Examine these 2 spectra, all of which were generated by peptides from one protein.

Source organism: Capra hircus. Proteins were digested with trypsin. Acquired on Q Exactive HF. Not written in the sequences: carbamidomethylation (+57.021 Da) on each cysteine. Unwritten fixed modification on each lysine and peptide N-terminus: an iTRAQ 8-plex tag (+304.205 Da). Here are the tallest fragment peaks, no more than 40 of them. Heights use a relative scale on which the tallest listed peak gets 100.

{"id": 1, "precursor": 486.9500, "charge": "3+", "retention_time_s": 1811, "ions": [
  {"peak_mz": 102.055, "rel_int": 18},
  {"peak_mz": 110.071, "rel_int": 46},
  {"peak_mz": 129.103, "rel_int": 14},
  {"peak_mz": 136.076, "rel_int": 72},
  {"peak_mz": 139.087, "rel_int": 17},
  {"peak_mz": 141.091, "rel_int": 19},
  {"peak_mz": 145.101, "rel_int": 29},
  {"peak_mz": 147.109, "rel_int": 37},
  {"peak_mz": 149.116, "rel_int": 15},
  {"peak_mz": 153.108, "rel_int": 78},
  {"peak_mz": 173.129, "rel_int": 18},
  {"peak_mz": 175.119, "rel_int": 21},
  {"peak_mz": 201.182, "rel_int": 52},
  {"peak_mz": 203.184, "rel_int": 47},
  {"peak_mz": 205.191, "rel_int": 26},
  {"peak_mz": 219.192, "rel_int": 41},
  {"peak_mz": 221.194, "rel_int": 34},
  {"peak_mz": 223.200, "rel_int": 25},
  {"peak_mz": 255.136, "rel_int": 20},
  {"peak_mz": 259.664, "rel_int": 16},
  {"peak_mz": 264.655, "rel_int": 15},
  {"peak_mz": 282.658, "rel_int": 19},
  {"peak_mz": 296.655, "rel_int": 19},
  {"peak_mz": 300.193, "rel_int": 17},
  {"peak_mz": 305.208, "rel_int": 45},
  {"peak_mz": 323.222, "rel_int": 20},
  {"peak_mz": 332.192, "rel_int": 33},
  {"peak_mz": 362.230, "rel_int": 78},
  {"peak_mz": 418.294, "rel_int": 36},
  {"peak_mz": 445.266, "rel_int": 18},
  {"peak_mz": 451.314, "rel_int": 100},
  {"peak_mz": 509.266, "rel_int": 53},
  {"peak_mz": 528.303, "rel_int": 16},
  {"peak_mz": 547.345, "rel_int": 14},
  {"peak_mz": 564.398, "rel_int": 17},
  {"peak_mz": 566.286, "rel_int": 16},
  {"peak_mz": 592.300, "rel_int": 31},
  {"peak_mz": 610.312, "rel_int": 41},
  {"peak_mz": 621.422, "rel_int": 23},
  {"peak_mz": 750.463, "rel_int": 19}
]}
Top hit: GM(ox)TVEGLK 0.99
Peak identities: 451.314 = y1, 362.230 = b1, 509.266 = b2, 305.208 = intact tag, 610.312 = b3, 592.300 = b3-H2O, 621.422 = y3, 750.463 = y4, 445.266 = b2-CH4SO, 102.055 = immonium E, 564.398 = y2

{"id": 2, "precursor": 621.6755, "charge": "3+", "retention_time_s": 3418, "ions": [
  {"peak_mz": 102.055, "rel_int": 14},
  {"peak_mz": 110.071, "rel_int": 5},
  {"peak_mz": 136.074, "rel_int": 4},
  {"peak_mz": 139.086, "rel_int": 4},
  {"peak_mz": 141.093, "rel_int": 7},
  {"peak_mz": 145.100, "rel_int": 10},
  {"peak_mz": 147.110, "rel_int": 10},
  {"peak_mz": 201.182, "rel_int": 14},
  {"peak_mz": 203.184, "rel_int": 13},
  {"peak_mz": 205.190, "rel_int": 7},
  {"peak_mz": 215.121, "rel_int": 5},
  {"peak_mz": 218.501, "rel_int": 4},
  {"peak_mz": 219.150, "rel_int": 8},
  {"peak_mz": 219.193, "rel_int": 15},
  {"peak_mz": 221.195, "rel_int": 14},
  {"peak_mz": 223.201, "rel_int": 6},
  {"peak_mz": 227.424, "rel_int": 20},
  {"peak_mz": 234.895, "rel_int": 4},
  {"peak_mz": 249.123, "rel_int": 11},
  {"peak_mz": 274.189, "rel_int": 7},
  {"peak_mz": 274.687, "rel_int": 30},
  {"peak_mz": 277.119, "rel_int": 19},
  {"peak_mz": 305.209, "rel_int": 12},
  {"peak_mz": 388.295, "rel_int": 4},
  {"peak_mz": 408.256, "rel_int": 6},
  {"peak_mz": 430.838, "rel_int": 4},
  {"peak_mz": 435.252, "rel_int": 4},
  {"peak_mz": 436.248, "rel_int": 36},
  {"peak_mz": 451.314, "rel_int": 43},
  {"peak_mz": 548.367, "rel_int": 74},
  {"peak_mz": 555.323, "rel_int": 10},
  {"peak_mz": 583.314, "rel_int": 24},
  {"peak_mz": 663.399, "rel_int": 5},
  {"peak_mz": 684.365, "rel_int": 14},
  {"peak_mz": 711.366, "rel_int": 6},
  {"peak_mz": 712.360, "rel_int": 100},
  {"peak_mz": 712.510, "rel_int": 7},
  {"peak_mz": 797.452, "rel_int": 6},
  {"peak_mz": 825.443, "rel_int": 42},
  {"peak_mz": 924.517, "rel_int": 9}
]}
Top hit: MFEIVFEDPK 0.99
Peak identities: 712.360 = b3, 548.367 = y2, 451.314 = y1, 825.443 = b4, 436.248 = b1, 274.687 = y2(2+), 583.314 = b2, 102.055 = immonium E, 684.365 = a3, 305.209 = intact tag, 555.323 = a2, 924.517 = b5, 408.256 = a1, 797.452 = a4, 663.399 = y3

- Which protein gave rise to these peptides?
  Bifunctional glutamate/proline--tRNA ligase (EPRS1, A0A452FIH7).